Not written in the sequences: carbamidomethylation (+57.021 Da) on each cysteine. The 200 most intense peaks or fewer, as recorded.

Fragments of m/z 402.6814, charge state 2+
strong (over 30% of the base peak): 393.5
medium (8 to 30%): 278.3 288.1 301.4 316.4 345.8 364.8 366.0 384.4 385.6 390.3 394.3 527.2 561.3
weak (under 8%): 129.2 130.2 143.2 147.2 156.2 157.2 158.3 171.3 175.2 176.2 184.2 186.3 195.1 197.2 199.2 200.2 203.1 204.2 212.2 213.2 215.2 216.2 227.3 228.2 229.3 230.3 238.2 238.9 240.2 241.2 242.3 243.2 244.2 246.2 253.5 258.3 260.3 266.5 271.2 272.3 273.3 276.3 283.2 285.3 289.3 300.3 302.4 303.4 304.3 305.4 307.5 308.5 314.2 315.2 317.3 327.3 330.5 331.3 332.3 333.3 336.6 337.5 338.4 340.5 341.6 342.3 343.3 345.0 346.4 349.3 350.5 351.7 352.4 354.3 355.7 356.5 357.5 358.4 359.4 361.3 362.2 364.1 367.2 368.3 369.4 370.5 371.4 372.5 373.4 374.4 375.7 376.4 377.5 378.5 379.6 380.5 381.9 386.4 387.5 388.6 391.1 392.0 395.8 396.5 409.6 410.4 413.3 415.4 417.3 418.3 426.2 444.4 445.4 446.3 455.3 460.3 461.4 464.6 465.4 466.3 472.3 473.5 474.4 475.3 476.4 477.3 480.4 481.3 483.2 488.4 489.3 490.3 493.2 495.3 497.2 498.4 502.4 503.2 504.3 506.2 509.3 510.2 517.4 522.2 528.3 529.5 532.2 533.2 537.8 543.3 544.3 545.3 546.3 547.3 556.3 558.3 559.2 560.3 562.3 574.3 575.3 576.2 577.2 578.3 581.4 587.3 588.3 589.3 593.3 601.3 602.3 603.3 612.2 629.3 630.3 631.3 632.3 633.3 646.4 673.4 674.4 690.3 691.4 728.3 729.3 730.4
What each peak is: 278.3 is y2 +MK, 522.2 is y4 +ED, 593.3 is y5 +A, 690.3 is y6 +P, 345.8 is y6^2, 527.2 is b5, 260.3 is y2-18, 509.3 is b5-18, 528.3 is b5 iso1, 691.4 is y6 iso1
Peptide: NPAEDMK 0.99
Mods: none
Precursor error: -0.1 ppm
Bond coverage: 4 of 6
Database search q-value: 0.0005
Precursor neutral mass: 803.348 Da
Order not fixed by the main ion series: E4-D5, M6-K7

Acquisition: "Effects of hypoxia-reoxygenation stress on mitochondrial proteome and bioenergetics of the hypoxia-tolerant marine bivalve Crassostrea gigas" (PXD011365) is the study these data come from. The sample was sourced from Magallana gigas. Proteolysis: trypsin. Low-resolution MS/MS; allow 0.5 m/z on fragment masses.